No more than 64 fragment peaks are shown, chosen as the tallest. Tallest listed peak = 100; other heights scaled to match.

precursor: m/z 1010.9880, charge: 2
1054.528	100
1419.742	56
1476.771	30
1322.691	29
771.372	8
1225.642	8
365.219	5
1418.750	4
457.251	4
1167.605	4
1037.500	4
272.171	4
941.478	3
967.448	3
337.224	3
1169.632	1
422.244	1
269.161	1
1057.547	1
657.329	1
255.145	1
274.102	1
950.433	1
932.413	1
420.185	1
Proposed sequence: GSTGDQGPPGLP[+15.9949]GINAENAPR
Confidence in the match: uncertain, 40%
Other contenders: nothing close
Observed mass: 2019.961 Da
Assignments: 1054.528 y_10, 771.372 y_7, 365.219 int. PPGL, 1418.750 y_14, 457.251 y_4, 1167.605 y_11, 1037.500 y_10-NH3, 272.171 y_2, 941.478 y_9, 967.448 b_11, 657.329 y_6, 255.145 y_2-NH3, 274.102 int. TGD

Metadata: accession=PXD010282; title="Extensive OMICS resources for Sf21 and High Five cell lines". Species in the dataset: Spodoptera frugiperda and Trichoplusia ni. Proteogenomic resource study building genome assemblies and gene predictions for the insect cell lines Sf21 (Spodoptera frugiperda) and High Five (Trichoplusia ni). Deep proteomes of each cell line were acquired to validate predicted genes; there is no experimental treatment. The sample: strain: High Five; material: cells; extract: tryptic peptides, high pH reversed-phase prefractionated; method: MaxQuant Andromeda peak list, HCD FTMS. Digestion enzyme: trypsin. The software merged each recognised isotope cluster into one peak at charge 1.